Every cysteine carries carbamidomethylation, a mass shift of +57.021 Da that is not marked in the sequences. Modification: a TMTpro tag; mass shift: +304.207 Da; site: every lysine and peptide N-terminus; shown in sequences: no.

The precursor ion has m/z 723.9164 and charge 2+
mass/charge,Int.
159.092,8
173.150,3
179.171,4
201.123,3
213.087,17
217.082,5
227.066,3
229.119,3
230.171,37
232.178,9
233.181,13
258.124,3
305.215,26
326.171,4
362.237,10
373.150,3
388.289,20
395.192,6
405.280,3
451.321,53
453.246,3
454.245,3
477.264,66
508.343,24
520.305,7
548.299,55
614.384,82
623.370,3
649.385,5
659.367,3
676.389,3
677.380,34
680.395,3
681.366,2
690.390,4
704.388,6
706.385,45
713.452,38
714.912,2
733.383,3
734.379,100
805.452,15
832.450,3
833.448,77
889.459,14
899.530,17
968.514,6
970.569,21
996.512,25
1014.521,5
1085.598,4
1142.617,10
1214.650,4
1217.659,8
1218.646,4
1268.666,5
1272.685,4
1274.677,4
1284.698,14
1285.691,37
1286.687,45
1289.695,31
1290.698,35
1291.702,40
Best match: GDAWVYK
Chance of being right: 99%
Chemical formula: C56[13C]14H105N11[15N]4O17
Theoretical neutral mass: 1445.8164 Da
Error: +1.3 ppm
Intensity explained: 58%
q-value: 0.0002
Source protein: Maternal embryonic leucine zipper kinase (MELK, Q14680)
Residues: 633-639
Species: Homo sapiens
Residues the ladder does not order: none
Labelled peaks: immonium W at 159.09 | int AW at 258.12 | intact tag at 305.22 | b1 at 362.24 | int DAW at 373.15 | y1 at 451.32 | b2 at 477.26 | a3 at 520.31 | b3 at 548.30 | y2 at 614.38 | a4 at 706.39 | y3 at 713.45 | p-H2O++ at 714.91 | b4 at 734.38 | a5 at 805.45 | b5 at 833.45 | y4 at 899.53 | a6 at 968.51 | y5 at 970.57 | b6 at 996.51 | y6 at 1085.60

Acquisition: This one is from Homo sapiens. Sample conditions: material: cells. Protease: trypsin. Fragmented using HCD.